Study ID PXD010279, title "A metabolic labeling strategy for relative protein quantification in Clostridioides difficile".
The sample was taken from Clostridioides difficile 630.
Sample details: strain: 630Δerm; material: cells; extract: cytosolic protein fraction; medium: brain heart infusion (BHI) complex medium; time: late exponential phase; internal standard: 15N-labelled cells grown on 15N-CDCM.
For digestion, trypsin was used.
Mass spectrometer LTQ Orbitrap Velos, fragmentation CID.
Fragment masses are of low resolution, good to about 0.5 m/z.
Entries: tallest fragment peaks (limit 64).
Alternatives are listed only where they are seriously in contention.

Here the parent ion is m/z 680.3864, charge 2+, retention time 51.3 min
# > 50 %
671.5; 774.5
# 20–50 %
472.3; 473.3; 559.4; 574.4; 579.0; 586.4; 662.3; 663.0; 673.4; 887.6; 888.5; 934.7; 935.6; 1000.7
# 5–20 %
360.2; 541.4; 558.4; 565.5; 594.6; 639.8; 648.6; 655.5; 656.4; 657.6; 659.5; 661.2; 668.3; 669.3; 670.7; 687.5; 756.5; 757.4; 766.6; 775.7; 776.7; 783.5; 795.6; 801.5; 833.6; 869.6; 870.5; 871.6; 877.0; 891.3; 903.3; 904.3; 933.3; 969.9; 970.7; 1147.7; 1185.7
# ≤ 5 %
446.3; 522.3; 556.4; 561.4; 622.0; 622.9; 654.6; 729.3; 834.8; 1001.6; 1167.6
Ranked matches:
- VIM(ox)LLTNSPSIR | confident
Precursor error: -0.7 ppm; Bond coverage: 8 of 11; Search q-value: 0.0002; Species: Clostridioides difficile; Neutral mass: 1358.758 Da
Fragment ions: 360.2 -> b3; 472.3 -> y4; 473.3 -> b4; 541.4 -> y5-H2O; 558.4 -> a5; 559.4 -> y5; 565.5 -> y10-H2O 2+; 574.4 -> y10 2+; 586.4 -> b5; 655.5 -> y6-H2O; 656.4 -> y6-NH3; 659.5 -> a6; 671.5 -> precursor-H2O 2+; 673.4 -> y6; 687.5 -> b6; 756.5 -> y7-H2O; 757.4 -> y7-NH3; 774.5 -> y7; 783.5 -> b7-H2O; 801.5 -> b7; 869.6 -> y8-H2O; 870.5 -> b8-H2O or y8-NH3; 887.6 -> y8; 888.5 -> b8; 1000.7 -> y9; 1001.6 -> y9 13C; 1147.7 -> y10; 1167.6 -> b11-H2O; 1185.7 -> b11